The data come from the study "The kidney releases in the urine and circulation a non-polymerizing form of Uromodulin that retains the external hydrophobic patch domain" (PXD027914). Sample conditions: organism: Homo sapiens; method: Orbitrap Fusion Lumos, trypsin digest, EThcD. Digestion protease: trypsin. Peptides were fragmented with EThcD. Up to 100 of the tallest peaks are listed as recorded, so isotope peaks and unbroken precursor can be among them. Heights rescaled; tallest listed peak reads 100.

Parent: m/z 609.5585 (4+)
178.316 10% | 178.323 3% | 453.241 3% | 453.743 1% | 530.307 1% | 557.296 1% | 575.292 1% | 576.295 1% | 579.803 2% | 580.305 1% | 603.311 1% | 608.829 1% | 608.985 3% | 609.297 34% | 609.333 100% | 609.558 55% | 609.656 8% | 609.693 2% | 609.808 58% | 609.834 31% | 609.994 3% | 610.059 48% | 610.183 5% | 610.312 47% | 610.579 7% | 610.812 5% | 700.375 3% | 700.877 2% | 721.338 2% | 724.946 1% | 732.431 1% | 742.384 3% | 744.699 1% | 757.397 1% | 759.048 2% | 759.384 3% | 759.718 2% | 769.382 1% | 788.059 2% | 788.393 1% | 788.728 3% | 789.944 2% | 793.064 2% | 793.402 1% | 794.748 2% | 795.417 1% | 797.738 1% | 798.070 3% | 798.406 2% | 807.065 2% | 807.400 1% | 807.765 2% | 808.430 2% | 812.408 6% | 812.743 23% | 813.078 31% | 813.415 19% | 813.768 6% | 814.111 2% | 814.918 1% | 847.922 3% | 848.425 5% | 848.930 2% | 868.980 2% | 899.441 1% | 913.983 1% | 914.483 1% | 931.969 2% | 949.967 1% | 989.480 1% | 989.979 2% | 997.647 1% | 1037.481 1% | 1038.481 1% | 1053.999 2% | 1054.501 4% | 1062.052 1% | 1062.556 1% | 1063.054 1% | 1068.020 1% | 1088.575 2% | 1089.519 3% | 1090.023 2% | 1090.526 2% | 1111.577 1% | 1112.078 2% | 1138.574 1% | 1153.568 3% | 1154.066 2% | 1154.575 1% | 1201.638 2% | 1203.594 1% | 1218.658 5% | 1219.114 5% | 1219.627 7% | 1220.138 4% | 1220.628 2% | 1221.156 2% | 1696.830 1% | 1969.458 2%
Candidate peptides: {"GSLYHYANNLQRPYDPAEAKK": "firm"}
Modifications: none; Precursor error: +0.8 ppm; Share of listed intensity explained: 41%; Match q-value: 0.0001; Order not fixed by the main ion series: L3-H5, Y6-N8, L10-Q11, R12-Y14, D15-P16, A19-K20
Peak identities: 530.31 is z5, 575.29 is c5, 579.80 is z10 2+, 580.31 is z10 2+ isotope, 609.56 is prec 4+, 609.81 is prec 4+ isotope, 610.06 is prec 4+ 2nd isotope, 610.31 is prec 4+ 3rd isotope, 700.38 is z12 2+, 700.88 is z12 2+ isotope, 742.38 is z7, 757.40 is z13 2+, 759.05 is z19 3+, 759.38 is z19 3+ isotope, 759.72 is z19 3+ 2nd isotope, 769.38 is c20 3+, 788.06 is z20 3+, 788.39 is z20 3+ isotope, 788.73 is z20 3+ 2nd isotope, 812.41 is prec 3+, 847.92 is c14 2+, 848.43 is c14 2+ isotope, 848.93 is c14 2+ 2nd isotope, 989.48 is c17 2+, 989.98 is c17 2+ isotope, 1037.48 is c9, 1038.48 is c9 isotope, 1054.00 is c18 2+, 1054.50 is c18 2+ isotope, 1153.57 is c20 2+, 1154.07 is c20 2+ isotope, 1154.58 is c20 2+ 2nd isotope